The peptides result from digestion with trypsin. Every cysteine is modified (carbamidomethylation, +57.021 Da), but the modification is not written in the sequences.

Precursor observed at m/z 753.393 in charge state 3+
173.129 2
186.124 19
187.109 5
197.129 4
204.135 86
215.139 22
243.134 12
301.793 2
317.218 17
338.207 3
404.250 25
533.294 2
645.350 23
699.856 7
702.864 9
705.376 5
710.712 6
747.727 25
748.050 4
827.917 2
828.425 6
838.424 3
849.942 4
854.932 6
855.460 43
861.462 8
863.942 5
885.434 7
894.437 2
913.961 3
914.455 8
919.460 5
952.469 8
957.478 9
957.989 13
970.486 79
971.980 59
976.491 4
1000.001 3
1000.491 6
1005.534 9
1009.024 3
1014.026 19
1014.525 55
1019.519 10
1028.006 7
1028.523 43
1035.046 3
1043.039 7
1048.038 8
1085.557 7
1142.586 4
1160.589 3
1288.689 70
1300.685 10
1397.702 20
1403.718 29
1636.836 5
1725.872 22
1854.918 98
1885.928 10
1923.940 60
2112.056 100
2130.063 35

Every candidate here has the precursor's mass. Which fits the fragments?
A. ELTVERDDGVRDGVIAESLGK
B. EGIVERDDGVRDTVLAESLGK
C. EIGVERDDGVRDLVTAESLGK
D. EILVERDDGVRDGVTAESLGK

D: EILVERDDGVRDGVTAESLGK. A count of matched b and y ions gives 11 for A, 9 for B, 11 for C and 17 for D.

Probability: 0.98
Peak identities: 2112.056 (b20); 1854.918 (b17); 204.135 (y2); 970.486 (b8); 1288.689 (y13); 1923.940 (b18-H2O); 855.460 (b7); 1403.718 (y14); 404.250 (y4); 747.727 (precursor-NH3 3+); 1725.872 (b16); 215.139 (a2); 1397.702 (b12); 186.124 (y2-H2O); 317.218 (y3); 243.134 (b2); 1885.928 (y18-NH3); 1019.519 (b19-NH3 2+); 952.469 (b8-H2O); 861.462 (y9); 854.932 (b16-NH3 2+); 705.376 (y7); 919.460 (b17-NH3 2+); 187.109 (y2-NH3); 1636.836 (b15-H2O); 976.491 (y10); 1000.001 (y19-NH3 2+); 338.207 (b3-H2O); 838.424 (b7-NH3); 827.917 (b15 2+); 533.294 (y5)